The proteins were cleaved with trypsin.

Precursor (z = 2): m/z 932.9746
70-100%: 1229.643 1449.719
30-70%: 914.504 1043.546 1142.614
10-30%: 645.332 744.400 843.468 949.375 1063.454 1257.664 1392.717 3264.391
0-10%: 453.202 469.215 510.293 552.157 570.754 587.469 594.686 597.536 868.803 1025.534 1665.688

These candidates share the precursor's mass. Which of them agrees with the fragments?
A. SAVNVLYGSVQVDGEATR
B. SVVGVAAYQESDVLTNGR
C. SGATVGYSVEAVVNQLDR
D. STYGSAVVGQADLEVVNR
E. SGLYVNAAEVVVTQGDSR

C

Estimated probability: 99%
Annotation: [(645.332, "y5"), (744.400, "y6"), (843.468, "y7"), (914.504, "y8"), (1025.534, "y9-H2O"), (1043.546, "y9"), (1142.614, "y10"), (1229.643, "y11"), (1392.717, "y12"), (1449.719, "y13")]